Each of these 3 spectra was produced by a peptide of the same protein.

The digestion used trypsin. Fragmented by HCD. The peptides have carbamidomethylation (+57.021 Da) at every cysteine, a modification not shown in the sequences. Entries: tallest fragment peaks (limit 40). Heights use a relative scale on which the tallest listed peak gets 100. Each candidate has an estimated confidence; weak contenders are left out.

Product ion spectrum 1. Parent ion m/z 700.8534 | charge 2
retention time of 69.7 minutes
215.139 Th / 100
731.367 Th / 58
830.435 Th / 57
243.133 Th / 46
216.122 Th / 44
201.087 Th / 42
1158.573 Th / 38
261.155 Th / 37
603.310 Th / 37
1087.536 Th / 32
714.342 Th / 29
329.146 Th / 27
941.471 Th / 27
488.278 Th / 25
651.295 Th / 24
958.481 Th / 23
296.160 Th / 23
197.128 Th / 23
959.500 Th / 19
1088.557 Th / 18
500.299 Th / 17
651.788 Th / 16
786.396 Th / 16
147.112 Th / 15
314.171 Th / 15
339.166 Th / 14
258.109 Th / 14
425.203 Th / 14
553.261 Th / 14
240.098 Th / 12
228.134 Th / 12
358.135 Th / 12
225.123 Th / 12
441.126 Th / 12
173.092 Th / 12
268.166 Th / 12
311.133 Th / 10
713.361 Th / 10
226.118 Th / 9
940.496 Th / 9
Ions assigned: 215.139 (a2), 731.367 (y6), 830.435 (y7), 243.133 (b2), 201.087 (int. AE), 1158.573 (y10), 261.155 (y2), 603.310 (y5), 1087.536 (y9), 714.342 (y6-17), 329.146 (int. AEQ), 941.471 (y8-17), 488.278 (y4), 296.160 (b3-18), 147.112 (y1), 314.171 (b3), 258.109 (int. EQ), 425.203 (b4-18), 553.261 (b5-18), 240.098 (int. EQ-18), 228.134 (int. QV), 358.135 (int. QDN), 225.123 (b2-18), 173.092 (int. AE-28), 311.133 (int. AEQ-18), 713.361 (y6-18)
Suggested sequence: ELAEQVQDNINK
Match confidence: 99%

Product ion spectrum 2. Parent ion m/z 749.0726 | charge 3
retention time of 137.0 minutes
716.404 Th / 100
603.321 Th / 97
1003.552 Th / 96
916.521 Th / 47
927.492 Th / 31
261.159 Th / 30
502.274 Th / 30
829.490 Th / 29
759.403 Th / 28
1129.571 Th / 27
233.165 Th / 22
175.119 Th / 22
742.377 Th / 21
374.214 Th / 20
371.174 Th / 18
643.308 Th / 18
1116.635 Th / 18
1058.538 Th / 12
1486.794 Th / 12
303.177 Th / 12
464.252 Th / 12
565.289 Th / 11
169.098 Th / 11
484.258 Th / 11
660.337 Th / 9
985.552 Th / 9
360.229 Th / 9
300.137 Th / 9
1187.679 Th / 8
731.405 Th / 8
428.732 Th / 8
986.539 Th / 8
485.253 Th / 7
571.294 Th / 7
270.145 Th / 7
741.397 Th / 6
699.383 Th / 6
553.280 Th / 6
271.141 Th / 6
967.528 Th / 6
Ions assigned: 716.404 (y6), 603.321 (b5), 1003.552 (y9), 916.521 (y8), 927.492 (b9), 261.159 (b2), 502.274 (y4), 829.490 (y7), 759.403 (b7), 1129.571 (b11), 233.165 (a2), 175.119 (y1), 742.377 (b7-17), 374.214 (y3), 371.174 (int. PAMA), 643.308 (b6-17), 1116.635 (y10), 1058.538 (b10), 1486.794 (y14), 303.177 (y2), 169.098 (int. PA), 484.258 (int. PAMAI), 660.337 (b6), 985.552 (y9-18), 360.229 (b3), 300.137 (int. PAM), 1187.679 (y11), 731.405 (a7), 485.253 (y4-17), 571.294 (int. PAMAIS), 741.397 (b7-18), 699.383 (y6-17), 271.141 (int. NGV)
Suggested sequence: FLVENGVPAMAISSLLTQAQR
Match confidence: 99%

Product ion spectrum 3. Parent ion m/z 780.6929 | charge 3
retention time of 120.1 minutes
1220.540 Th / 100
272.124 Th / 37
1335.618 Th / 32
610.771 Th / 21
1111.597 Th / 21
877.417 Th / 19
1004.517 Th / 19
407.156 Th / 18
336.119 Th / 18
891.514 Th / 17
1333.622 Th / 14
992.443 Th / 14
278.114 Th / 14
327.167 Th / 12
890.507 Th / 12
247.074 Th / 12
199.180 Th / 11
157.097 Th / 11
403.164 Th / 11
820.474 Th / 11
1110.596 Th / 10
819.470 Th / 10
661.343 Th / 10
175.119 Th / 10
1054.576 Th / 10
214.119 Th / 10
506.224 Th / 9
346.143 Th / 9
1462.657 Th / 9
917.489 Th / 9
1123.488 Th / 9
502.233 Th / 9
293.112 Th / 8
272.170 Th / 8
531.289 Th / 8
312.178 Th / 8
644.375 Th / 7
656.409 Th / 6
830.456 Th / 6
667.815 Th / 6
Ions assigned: 1220.540 (y10), 272.124 (b3), 610.771 (y10^2), 877.417 (y7), 407.156 (int. NYE), 1333.622 (y11), 992.443 (y8), 278.114 (int. NY), 247.074 (int. DM), 157.097 (b2), 403.164 (b4), 661.343 (y5), 175.119 (y1), 214.119 (int. VN), 506.224 (int. VNYE), 346.143 (int. VDM), 1462.657 (y12), 1123.488 (y9), 502.233 (b5), 293.112 (int. YE), 312.178 (y2)
Suggested sequence: GVDMVVNYELPMDSESYVHR
Match confidence: 99%

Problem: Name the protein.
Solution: ATP-dependent RNA helicase (B9G79_02180, A0A1Z3N4Q4, Bdellovibrio bacteriovorus).

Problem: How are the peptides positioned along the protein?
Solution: ELAEQVQDNINK (103-114), FLVENGVPAMAISSLLTQAQR (281-301), GVDMVVNYELPMDSESYVHR (331-350).

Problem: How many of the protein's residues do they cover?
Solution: 53 of its 547 residues (10%).